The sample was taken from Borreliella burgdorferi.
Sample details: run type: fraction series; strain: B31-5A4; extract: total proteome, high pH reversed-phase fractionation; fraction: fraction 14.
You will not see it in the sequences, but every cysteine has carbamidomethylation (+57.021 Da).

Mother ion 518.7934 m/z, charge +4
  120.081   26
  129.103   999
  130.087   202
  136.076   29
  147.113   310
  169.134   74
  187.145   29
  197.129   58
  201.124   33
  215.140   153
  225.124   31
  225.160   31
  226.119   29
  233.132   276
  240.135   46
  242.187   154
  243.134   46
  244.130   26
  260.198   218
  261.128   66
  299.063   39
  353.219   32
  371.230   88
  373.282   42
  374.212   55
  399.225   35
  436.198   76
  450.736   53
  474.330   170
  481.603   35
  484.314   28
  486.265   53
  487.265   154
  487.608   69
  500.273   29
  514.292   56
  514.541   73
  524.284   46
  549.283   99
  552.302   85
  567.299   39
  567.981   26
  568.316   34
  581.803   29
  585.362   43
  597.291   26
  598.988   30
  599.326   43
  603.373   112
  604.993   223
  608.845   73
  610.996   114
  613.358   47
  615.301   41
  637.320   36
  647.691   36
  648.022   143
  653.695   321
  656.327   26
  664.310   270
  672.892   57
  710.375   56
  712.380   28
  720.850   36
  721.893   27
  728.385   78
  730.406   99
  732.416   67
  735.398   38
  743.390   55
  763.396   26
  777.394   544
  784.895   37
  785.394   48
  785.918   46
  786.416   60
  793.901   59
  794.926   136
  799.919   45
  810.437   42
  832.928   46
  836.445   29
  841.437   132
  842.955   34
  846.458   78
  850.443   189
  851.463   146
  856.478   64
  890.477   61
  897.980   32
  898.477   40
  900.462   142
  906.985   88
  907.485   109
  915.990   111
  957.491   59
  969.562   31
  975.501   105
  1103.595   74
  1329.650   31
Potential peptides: {"KIEEIIMDLEN[Deamidated]KEILIK": "high, 99%"}
Modified residues: deamidation on N11
Chemical formula: C93H162N20O30S
Calculated monoisotopic mass: 2071.1486 Da
Mass error: -2.0 ppm
Measured neutral mass: 2071.144 Da
Peak assignments: 129.103 = y1-H2O+ | 130.087 = y1-NH3+ | 147.113 = y1+ | 187.145 = y3++ | 225.160 = b2-NH3+ | 242.187 = b2+ | 260.198 = y2+ | 353.219 = b3-H2O+ | 371.230 = b3+ | 373.282 = y3+ | 484.314 = internal KEIL | 487.265 = y12+++ | 487.608 = y12+++ isotope | 500.273 = b4+ | 514.292 = precursor-H2O++++ | 514.541 = precursor-NH3++++ | 567.299 = b14+++ | 567.981 = y14+++ | 568.316 = y14+++ isotope | 585.362 = a5+ | 604.993 = b15+++ | 610.996 = y15+++ | 613.358 = b5+ | 656.327 = b11-H2O++ | 721.893 = y12-NH3++ | 730.406 = y12++ | 784.895 = b13-H2O++ | 785.394 = b13-NH3++ | 793.901 = b13++ | 841.437 = b14-H2O++ | 842.955 = y14-NH3++ | 850.443 = b14++ | 851.463 = y14++ | 897.980 = b15-H2O++ | 898.477 = b15-NH3++ | 906.985 = b15++ | 907.485 = y15-NH3++ | 915.990 = y15++ | 969.562 = y8-H2O+ | 1329.650 = b11+